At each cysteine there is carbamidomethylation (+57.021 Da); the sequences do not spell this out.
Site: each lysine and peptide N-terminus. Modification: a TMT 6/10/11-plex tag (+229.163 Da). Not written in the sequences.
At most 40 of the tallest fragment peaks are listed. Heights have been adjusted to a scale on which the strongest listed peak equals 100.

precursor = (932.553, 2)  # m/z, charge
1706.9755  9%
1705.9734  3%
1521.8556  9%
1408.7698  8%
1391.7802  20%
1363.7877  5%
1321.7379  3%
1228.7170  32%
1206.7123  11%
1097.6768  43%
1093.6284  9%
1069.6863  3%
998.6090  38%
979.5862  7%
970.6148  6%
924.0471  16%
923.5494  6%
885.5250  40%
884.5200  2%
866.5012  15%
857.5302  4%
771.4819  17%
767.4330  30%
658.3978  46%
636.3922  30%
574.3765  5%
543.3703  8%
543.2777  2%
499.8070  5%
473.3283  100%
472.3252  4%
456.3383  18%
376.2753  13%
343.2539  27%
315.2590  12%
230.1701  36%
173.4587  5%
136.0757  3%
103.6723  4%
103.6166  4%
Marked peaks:
- y1 +K, 376.2753
- y2 +P, 473.3283
- y3 +Y, 636.3922
- y4 +M, 767.4330
- y5 +V, 866.5012
- y6 +L, 979.5862
- y7 +N, 1093.6284
- y8 +L, 1206.7123
- y9 +D, 1321.7379
- y10 +S, 1408.7698
- y11 +L, 1521.8556
- b1 +I, 343.2539
- b2 +L, 456.3383
- b3 +S, 543.3703
- b4 +D, 658.3978
- b5 +L, 771.4819
- b6 +N, 885.5250
- b7 +L, 998.6090
- b8 +V, 1097.6768
- b9 +M, 1228.7170
- b10 +Y, 1391.7802
- a1, 315.2590
- a6, 857.5302
- a7, 970.6148
- a8, 1069.6863
- a10, 1363.7877
- precursor-H2O++, 923.5494
- precursor-NH3++, 924.0471
- Y immonium, 136.0757
- intact tag, 230.1701
Best hit: ILSDLNLVMYPK 99%
Modifications: only the fixed ones
Chemical formula: C81[13C]8H148N16[15N]2O22S
Calculated mass: 1863.0945 Da
Explained intensity: 93%
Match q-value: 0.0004
From protein: F-actin-capping protein subunit alpha-3 (CAPZA3, Q96KX2)

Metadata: In terms of species, the sample is from Homo sapiens. The sample: material: sperm from semen; clinical group: normal. Enzyme used for proteolysis: trypsin. MS/MS on Orbitrap Fusion, fragmentation by HCD.